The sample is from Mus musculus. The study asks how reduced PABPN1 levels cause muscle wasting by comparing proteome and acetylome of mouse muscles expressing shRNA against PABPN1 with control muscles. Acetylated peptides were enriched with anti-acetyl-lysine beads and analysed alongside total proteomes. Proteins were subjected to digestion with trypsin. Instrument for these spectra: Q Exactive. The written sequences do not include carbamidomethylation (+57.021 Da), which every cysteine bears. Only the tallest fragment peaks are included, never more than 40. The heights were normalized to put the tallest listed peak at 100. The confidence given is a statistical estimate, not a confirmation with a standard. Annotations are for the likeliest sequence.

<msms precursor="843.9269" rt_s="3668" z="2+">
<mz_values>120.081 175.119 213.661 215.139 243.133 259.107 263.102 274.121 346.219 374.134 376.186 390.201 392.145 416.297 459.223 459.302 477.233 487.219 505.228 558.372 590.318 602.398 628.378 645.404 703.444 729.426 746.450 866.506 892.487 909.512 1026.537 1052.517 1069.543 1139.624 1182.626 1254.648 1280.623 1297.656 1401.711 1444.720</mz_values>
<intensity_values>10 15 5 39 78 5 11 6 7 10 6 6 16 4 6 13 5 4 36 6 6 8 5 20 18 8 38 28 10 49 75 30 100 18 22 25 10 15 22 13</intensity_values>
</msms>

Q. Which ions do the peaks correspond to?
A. 175.119 is y1 +R | 346.219 is y2 +K[Carbamyl] | 459.302 is y3 +L | 558.372 is y4 +V | 645.404 is y5 +S | 746.450 is y6 +T | 909.512 is y7 +Y | 1069.543 is y8 +C | 1182.626 is y9 +I | 1297.656 is y10 +D | 1444.720 is y11 +F | 243.133 is b2 +IE | 390.201 is b3 +F | 505.228 is b4 +D | 628.378 is y5-NH3 | 729.426 is y6-NH3 | 892.487 is y7-NH3 | 1052.517 is y8-NH3 | 1280.623 is y10-NH3 | 487.219 is b4-H2O | 215.139 is a2 | 477.233 is a4 | 263.102 is int(FD) | 274.121 is int(IC) | 374.134 is int(EFD-H2O) | 376.186 is int(FDI) | 392.145 is int(EFD) | 120.081 is imm F

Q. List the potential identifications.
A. IEFDICYTSVLK[Carbamyl]R - 0.90